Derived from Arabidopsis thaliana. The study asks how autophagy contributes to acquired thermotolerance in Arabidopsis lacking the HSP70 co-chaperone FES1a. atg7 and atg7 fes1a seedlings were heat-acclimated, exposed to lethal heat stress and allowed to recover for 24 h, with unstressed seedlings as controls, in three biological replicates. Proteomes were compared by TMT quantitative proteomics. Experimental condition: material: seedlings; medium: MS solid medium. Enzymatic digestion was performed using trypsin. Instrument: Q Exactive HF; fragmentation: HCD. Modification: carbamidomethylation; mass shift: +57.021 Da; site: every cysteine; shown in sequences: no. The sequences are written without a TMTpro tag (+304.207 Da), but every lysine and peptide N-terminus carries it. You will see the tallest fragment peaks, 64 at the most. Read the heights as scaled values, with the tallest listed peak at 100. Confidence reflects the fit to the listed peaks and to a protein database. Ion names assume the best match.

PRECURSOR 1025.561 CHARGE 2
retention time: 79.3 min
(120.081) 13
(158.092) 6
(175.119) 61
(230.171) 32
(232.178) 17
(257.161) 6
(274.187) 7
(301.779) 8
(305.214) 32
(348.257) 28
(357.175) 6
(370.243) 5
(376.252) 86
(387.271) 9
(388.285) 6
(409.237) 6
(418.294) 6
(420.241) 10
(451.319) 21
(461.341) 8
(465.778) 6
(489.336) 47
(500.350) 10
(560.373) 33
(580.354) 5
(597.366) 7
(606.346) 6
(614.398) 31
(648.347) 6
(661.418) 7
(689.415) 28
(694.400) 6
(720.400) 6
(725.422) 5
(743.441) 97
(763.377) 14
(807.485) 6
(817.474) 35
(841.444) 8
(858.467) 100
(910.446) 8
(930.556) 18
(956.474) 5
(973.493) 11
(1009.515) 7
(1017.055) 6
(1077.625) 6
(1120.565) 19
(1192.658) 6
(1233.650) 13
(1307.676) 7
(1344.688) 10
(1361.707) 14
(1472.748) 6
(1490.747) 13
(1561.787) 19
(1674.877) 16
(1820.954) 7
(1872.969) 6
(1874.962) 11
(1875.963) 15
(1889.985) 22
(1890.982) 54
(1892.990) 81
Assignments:
120.081 → immonium F
158.092 → y1-NH3
175.119 → y1
257.161 → y2-NH3
274.187 → y2
305.214 → whole tag
348.257 → a1
357.175 → internal ENL
370.243 → y3-NH3
376.252 → b1
387.271 → y3
461.341 → a2
489.336 → b2
560.373 → b3
597.366 → y5-NH3
614.398 → y5
661.418 → a4
689.415 → b4
743.441 → y6
817.474 → b5
841.444 → y7-NH3
858.467 → y7
930.556 → b6
956.474 → y8-NH3
973.493 → y8
1017.055 → prec-NH3²⁺
1077.625 → b7
1120.565 → y9
1192.658 → b8
1233.650 → y10
1307.676 → b9
1344.688 → y11-NH3
1361.707 → y11
1472.748 → y12-H2O
1490.747 → y12
1561.787 → y13
1674.877 → y14
Possible identities:
#1 ALAEQLFDDENLLVR (99%)
Formula: C85[13C]7H149N21[15N]2O29
Monoisotopic mass: 2049.1067 Da
Explained intensity: 68%
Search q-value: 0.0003
Neutral mass: 2049.107 Da
Order not fixed by the main ion series: N11-L12